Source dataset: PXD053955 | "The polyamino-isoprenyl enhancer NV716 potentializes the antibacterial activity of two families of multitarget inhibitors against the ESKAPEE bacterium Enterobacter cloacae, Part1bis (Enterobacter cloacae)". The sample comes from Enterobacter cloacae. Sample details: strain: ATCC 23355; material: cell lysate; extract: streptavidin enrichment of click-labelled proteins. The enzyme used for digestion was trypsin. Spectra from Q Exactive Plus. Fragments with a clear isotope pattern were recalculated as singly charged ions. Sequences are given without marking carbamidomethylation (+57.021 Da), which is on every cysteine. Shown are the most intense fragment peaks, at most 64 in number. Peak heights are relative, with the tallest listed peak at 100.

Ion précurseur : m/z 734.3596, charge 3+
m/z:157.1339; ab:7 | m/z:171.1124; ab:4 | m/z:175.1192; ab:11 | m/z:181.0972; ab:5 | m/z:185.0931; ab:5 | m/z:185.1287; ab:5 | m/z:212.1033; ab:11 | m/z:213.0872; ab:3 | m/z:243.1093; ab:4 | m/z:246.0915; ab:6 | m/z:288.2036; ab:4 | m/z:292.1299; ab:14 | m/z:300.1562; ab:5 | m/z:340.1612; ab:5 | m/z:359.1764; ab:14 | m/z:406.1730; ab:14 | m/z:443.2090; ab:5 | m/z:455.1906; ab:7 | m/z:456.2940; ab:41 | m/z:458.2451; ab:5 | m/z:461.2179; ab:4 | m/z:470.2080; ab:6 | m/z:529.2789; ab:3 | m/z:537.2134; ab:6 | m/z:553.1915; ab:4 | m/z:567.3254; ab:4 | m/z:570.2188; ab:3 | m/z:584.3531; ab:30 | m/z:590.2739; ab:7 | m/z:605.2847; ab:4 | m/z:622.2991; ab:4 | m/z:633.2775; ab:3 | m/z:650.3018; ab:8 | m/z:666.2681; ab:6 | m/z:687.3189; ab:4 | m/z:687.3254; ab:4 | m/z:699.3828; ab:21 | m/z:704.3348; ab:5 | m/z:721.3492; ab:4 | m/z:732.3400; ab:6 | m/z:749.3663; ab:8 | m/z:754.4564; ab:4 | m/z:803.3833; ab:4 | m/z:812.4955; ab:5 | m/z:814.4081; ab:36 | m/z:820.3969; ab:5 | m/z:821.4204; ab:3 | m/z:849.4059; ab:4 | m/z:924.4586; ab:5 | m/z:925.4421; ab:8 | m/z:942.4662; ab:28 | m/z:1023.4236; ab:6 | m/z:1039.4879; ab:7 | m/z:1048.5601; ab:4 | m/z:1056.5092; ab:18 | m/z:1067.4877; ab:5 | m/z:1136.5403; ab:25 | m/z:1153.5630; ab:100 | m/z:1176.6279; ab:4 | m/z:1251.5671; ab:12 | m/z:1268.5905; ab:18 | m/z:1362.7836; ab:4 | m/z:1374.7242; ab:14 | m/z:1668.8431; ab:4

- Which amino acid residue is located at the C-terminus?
  Residue: arginine (R).

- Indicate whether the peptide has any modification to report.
  Negative.

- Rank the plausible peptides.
  YQNMLVAIDPNQDDQPALR
Est. probability: 99%

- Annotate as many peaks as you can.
  157.1339 (int AI-CO), 171.1124 (int VA), 175.1192 (y1), 185.0931 (int DP-CO), 185.1287 (int AI), 212.1033 (int PN), 213.0872 (int DP), 243.1093 (int QN), 246.0915 (int NM), 288.2036 (y2), 292.1299 (b2), 300.1562 (int AID), 340.1612 (int PNQ), 359.1764 (int NML), 406.1730 (b3), 455.1906 (int DPNQ), 456.2940 (y4), 458.2451 (int NMLV), 537.2134 (b4), 567.3254 (y5-NH3), 570.2188 (int PNQDD), 584.3531 (y5), 622.2991 (a5), 633.2775 (b5-NH3), 650.3018 (b5), 699.3828 (y6), 732.3400 (b6-NH3), 749.3663 (b6), 803.3833 (b7-NH3), 814.4081 (y7), 820.3969 (b7), 924.4586 (y8-H2O), 925.4421 (y8-NH3), 942.4662 (y8), 1039.4879 (y9-NH3), 1056.5092 (y9), 1136.5403 (y10-NH3), 1153.5630 (y10), 1251.5671 (y11-NH3), 1268.5905 (y11)

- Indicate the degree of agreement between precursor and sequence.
  theoretical_mz=734.3600; error=-0.6 ppm.

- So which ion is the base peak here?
  m/z: 1153.5630 | Ion: y10 | Description: the last 10 residues (PNQDDQPALR), charge 1+

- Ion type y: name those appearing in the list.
  y1, y2, y4, y5, y6, y7, y8, y9, y10 and y11.

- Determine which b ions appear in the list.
  b2, b3, b4, b5, b6 and b7.